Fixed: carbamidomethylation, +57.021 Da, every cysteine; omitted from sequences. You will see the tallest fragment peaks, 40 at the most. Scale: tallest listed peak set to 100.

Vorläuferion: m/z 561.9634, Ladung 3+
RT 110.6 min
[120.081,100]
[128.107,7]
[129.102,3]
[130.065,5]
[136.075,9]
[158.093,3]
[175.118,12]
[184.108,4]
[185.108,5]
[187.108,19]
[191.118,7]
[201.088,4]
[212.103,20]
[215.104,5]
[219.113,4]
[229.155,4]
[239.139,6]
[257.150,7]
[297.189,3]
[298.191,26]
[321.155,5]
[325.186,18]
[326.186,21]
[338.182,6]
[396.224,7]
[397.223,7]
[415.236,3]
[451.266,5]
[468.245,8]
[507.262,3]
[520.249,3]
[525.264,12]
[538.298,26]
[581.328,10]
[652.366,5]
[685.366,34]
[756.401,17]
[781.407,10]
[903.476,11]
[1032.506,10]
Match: [Acetyl]-ITPNLAEFAFSLYR
Reliability: probable, 85%
Mods: acetylation on the N-terminus | Elemental formula: C80H118N18O22 | Precursor mass error: +0.9 ppm | Intensity explained: 78% | Backbone bonds with an ion: 11 of 13 | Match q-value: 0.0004 | Protein: Alpha-1-antitrypsin (SERPINA1, P01009) | Protein positions: 50-63 | Protein's organism: Homo sapiens
Assignments: 120.081 = F immonium, 685.366 = y5, 538.298 = y4, 212.103 = internal PN, 325.186 = internal PNL, 756.401 = y6, 175.118 = y1, 525.264 = internal PNLAE, 903.476 = y7, 1032.506 = y8, 781.407 = b7, 581.328 = b5, 136.075 = Y immonium, 468.245 = b4, 128.107 = a1, 396.224 = internal PNLA, 257.150 = b2, 191.118 = internal FA-CO, 239.139 = b2-H2O, 338.182 = y2, 321.155 = y2-NH3, 451.266 = y3, 652.366 = b6, 229.155 = a2, 219.113 = internal FA, 201.088 = internal AE, 184.108 = internal PN-CO, 158.093 = y1-NH3

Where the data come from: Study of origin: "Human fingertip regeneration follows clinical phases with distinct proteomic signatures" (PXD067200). The biological source of the sample is Homo sapiens. Sample details: material: wound fluid; clinical group: fingertip amputation wound; treatment: silicone finger cap. The sample was digested using trypsin. Note that the instrument was Q Exactive HF.